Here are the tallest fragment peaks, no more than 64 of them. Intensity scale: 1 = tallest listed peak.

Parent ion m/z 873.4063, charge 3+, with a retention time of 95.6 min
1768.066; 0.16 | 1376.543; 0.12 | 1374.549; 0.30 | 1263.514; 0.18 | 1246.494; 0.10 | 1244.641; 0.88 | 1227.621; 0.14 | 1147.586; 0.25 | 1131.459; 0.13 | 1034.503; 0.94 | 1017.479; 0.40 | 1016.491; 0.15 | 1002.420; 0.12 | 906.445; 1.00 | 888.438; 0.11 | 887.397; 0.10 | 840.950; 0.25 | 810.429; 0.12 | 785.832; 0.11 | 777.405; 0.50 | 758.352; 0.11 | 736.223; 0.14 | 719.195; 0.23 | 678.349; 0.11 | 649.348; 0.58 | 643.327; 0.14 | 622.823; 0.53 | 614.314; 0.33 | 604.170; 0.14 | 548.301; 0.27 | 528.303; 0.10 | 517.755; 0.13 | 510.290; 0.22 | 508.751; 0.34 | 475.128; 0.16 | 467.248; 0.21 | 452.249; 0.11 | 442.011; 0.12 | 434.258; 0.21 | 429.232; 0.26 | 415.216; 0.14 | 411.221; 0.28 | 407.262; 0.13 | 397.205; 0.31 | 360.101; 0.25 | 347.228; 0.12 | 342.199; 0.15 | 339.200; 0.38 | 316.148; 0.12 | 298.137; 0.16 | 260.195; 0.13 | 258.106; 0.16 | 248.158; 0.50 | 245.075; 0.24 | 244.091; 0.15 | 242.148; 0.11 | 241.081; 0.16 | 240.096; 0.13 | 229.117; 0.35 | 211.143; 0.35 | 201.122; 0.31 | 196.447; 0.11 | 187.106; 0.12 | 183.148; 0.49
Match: LDLSVDDEDEDQPLQEQTNSVTK
Confidence: 99%
Elemental formula: C107H172N28O48
Calculated mass: 2617.1879 Da
Precursor error: +3.5 ppm
Bond coverage: 20 of 22
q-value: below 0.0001
Fragment assignments: 183.148: PL-CO internal; 187.106: SV internal; 201.122: a2; 211.143: PL internal; 229.117: b2; 240.096: QE-H2O internal; 242.148: LQ internal; 244.091: DQ internal; 245.075: DE internal; 248.158: y2; 258.106: QE internal; 298.137: DLS-H2O internal; 316.148: DLS internal; 339.200: QPL internal; 342.199: b3; 347.228: y3; 360.101: DDE internal; 411.221: b4-H2O; 415.216: DLSV internal; 429.232: b4; 434.258: y4; 475.128: DDED internal; 508.751: y9-H2O^2; 510.290: b5-H2O; 517.755: y9^2; 528.303: b5; 548.301: y5; 614.314: y11-NH3^2; 622.823: y11^2; 643.327: b6; 649.348: y6; 758.352: b7; 777.405: y7; 887.397: b8; 888.438: y8-H2O; 906.445: y8; 1002.420: b9; 1016.491: y9-H2O; 1017.479: y9-NH3; 1034.503: y9; 1131.459: b10; 1147.586: y10; 1227.621: y11-NH3; 1244.641: y11; 1246.494: b11; 1374.549: b12

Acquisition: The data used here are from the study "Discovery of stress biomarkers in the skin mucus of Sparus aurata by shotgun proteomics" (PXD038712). The biological source of the sample is Sparus aurata. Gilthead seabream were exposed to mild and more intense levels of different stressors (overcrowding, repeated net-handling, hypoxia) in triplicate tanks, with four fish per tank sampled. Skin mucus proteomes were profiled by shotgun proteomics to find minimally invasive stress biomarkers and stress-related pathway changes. Conditions of this sample: material: skin mucus; treatment: hypoxia. The peptides come from proteins digested with trypsin. Instrument = Q Exactive.